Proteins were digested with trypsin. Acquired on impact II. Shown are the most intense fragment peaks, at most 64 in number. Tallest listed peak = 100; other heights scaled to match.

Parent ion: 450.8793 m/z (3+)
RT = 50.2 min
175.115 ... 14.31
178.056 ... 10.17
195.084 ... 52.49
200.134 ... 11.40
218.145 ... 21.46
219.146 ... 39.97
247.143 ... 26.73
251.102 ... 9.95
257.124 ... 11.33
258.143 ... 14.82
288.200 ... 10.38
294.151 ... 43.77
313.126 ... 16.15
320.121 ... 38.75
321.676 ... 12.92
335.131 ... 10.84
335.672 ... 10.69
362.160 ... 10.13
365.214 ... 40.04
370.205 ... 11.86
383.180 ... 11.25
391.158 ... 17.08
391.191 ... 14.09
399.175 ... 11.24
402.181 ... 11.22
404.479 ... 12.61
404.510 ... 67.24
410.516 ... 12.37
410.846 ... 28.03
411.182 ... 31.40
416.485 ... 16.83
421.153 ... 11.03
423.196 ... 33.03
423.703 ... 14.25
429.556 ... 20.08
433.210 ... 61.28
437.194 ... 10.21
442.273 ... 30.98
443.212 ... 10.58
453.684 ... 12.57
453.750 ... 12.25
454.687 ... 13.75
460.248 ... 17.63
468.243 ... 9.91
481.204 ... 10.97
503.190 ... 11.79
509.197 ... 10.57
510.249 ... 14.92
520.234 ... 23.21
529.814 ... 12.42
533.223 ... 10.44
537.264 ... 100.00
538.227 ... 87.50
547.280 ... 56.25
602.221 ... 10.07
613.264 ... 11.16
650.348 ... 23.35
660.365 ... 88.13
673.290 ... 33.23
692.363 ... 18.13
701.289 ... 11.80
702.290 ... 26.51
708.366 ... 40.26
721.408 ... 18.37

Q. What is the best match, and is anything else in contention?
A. GHVEDYIGDFAK
Confidence in the match: 0.99

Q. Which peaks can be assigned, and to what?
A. 195.084 is b2+ | 218.145 is y2+ | 294.151 is b3+ | 320.121 is int. GDF | 365.214 is y3+ | 391.158 is int. GDFA | 423.196 is b4+ | 481.204 is int. HVED | 520.234 is y5-NH3+ | 537.264 is y5+ | 538.227 is b5+ | 650.348 is y6+ | 673.290 is a6+ | 701.289 is b6+

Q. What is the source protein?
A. Head-tail connector protein (gp30, A9J7B4), residues 255 to 266.

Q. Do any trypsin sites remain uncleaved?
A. None present.

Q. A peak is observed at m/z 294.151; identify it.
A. Peak m/z 294.151 -> b3+: the first 3 residues (GHV), charge 1+.